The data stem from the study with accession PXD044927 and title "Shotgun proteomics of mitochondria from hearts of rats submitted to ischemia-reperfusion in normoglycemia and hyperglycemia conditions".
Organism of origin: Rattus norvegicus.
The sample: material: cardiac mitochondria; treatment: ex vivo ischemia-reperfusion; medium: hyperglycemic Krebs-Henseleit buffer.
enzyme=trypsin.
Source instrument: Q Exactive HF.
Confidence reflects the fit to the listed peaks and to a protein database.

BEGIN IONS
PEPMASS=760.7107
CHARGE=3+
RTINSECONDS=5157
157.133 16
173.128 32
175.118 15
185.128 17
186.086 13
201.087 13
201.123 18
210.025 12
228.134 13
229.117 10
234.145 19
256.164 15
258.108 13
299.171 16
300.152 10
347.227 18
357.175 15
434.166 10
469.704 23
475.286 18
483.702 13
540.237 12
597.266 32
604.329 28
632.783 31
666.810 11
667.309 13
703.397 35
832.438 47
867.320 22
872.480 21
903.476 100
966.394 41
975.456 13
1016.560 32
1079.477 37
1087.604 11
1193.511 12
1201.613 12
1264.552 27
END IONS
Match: AM(ox)DFDRDVLNALAEVEQLSK
Estimated confidence: almost certain
Also possible: none found
Calculated mass: 2279.1104 Da; Mass error: -0.0 ppm; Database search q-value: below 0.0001; Organism: Rattus norvegicus
Fragment assignments: 234.145 y(2), 347.227 y(3), 475.286 y(4), 604.329 y(5), 703.397 y(6), 832.438 y(7), 903.476 y(8), 1016.560 y(9), 1087.604 y(10), 867.320 b(7), 434.166 b(7) 2+, 966.394 b(8), 483.702 b(8) 2+, 1079.477 b(9), 540.237 b(9) 2+, 1193.511 b(10), 597.266 b(10) 2+, 1264.552 b(11), 632.783 b(11) 2+, 157.133 internal AL-CO, 173.128 internal LS-CO, 185.128 internal AL, 186.086 internal NA, 201.087 internal AE, 201.123 internal LS, 228.134 internal LN, 229.117 internal EV, 256.164 internal ALA, 258.108 internal EQ, 299.171 internal LNA, 300.152 internal AEV, 357.175 internal VEQ